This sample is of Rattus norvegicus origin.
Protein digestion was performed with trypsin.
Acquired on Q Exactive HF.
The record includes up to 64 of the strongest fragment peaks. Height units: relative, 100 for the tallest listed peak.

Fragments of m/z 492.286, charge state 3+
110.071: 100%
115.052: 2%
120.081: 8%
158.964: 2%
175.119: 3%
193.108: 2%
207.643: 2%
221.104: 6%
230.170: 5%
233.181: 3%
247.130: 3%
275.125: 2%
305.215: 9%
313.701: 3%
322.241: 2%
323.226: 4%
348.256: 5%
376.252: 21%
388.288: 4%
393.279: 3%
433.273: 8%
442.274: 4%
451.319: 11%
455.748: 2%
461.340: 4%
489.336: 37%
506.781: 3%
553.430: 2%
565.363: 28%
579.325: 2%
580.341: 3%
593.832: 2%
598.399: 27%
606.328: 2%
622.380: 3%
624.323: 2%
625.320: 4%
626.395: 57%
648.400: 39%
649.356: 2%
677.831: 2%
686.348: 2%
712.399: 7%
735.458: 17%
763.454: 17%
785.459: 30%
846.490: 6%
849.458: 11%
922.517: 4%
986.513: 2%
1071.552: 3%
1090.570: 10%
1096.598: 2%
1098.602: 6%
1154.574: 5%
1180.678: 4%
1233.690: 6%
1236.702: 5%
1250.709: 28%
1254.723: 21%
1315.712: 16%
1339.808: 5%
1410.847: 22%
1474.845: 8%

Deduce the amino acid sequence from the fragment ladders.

For precursor m/z 492.286 and charge 3+: neutral mass 1473.836 Da.

Stepping through the y ions from the C-terminus, beginning from water plus a proton (19.018):
y1 451.319: +432.301 = K(+304.21)
y2 565.363: +114.044 = N
y3 712.399: +147.036 = M(+15.99)
y4 849.458: +137.059 = H
y5 986.513: +137.055 = H
The whole peptide (MH+) lies 488.33 above the last y ion, matching a gap, perhaps A + L/I, after taking off the terminal +304.21

The b series goes from the N-terminus, and its starting value is a proton (1.007):
b1 376.252: +375.245 = A with the terminal +304.21
b2 489.336: +113.084 = L/I
b3 626.395: +137.059 = H
b4 763.454: +137.059 = H
Mass difference, last b ion to MH+ minus H2O: 693.38 = an unread stretch

Peptide matched to the spectrum: [+304.2071]-ALHHM[+15.9949]NK[+304.2071], computed mass 1473.837 Da. Caveat: nothing in these steps tells L from I.

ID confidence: 0.99
Fragment ions:
110.071 imm(H)
247.130 int(HH-CO)
275.125 int(HH)
305.215 tag ion
313.701 b3 2+
348.256 a1
376.252 b1
451.319 y1
455.748 b5 2+
461.340 a2
489.336 b2
565.363 y2
598.399 a3
626.395 b3
648.400 y3-CH4SO
712.399 y3
735.458 a4
763.454 b4
785.459 y4-CH4SO
846.490 b5-CH4SO
849.458 y4
922.517 y5-CH4SO
986.513 y5
1474.845 p